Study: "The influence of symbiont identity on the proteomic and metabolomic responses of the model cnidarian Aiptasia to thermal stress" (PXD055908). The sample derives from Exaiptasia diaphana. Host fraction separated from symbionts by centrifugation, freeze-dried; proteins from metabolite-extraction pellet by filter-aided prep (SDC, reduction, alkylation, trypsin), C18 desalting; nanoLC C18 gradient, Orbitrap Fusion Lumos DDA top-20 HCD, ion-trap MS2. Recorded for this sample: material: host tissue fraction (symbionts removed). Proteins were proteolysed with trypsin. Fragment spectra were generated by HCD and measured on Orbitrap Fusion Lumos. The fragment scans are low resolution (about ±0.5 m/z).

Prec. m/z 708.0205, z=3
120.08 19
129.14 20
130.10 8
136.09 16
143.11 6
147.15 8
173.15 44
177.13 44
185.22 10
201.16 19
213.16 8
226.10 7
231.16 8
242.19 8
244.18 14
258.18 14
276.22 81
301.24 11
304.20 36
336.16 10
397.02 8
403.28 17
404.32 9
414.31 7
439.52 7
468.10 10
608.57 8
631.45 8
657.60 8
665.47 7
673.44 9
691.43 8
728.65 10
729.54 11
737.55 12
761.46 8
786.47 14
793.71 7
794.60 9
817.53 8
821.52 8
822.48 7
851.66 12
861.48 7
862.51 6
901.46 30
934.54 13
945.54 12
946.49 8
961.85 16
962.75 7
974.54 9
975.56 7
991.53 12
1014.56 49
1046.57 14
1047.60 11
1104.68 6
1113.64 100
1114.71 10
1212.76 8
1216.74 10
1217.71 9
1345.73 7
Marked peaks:
* 147.15 = y1 +K
* 244.18 = y2 +P
* 631.45 = y5 +KVC(cam)
* 817.53 = y7 +AD
* 945.54 = y9 +GA
* 1046.57 = y10 +T
* 1216.74 = y12 +GI
* 1345.73 = y13 +E
* 673.44 = y13^2
* 851.66 = y16^2 +DIQ
* 961.85 = y18^2 +GY
* 201.16 = b2 +SL
* 258.18 = b3 +G
* 129.14 = y1-H2O
* 226.10 = y2-H2O
* 728.65 = y14-H2O^2
* 403.28 = b4-H2O
* 173.15 = a2
* 737.55 = y14^2 or b15-H2O^2
* 136.09 = imm(Y)
* 1047.60 = y10 isotope
* 1217.71 = y12 isotope
Candidate peptides:
1. SLGYDIQEGITGAADKVC(cam)PK | 0.99
Elemental formula: C91H148N24O32S
Monoisotopic mass: 2121.0412 Da
Precursor error: -0.7 ppm
Intensity explained: 31%
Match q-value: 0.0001
Protein match: GDNF/GAS1 domain-containing protein (A0A913Y593)
Organism: Exaiptasia diaphana
Order not fixed by the main ion series: S1-L2, D5-Q7, G9-I10, G12-A13, A14-D15, K16-C18